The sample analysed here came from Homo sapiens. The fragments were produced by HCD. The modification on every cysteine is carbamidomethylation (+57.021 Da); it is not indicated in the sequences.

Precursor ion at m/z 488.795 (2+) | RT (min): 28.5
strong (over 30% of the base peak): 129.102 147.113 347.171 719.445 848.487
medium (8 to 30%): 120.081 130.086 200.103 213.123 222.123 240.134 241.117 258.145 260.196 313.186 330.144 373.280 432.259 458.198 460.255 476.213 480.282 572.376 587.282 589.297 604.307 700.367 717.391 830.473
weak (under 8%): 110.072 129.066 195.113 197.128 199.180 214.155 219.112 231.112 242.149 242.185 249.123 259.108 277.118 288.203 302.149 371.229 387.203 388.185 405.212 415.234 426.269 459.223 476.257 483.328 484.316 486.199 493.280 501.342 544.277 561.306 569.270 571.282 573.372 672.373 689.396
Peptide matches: {"KEFAQIIK": "99%"}
Modifications: none
Molecular formula: C46H77N11O12
Theoretical neutral mass: 975.5753 Da
Cleavages seen: 7 of 7
Taxon: Homo sapiens
Precursor neutral mass: 975.575 Da
Order not fixed by the main ion series: none
Peak annotations:
m/z 147.113: y(1)
m/z 260.196: y(2)
m/z 373.280: y(3)
m/z 501.342: y(4)
m/z 572.376: y(5)
m/z 719.445: y(6)
m/z 848.487: y(7)
m/z 258.145: b(2)
m/z 405.212: b(3)
m/z 604.307: b(5)
m/z 717.391: b(6)
m/z 830.473: b(7)
m/z 129.102: y(1)-18
m/z 130.086: y(1)-17
m/z 242.185: y(2)-18
m/z 483.328: y(4)-18
m/z 484.316: y(4)-17
m/z 240.134: b(2)-18
m/z 241.117: b(2)-17
m/z 387.203: b(3)-18
m/z 388.185: b(3)-17
m/z 459.223: b(4)-17
m/z 587.282: b(5)-17
m/z 700.367: b(6)-17
m/z 689.396: a(6)
m/z 480.282: parent-17^2
m/z 200.103: AQ internal
m/z 214.155: QI-28 internal
m/z 219.112: FA internal
m/z 242.149: QI internal
m/z 249.123: EF-28 internal
m/z 259.108: EF-18 internal
m/z 277.118: EF internal
m/z 313.186: AQI internal
m/z 347.171: FAQ internal
m/z 426.269: AQII internal
m/z 460.255: FAQI internal
m/z 476.213: EFAQ internal
m/z 120.081: imm(F)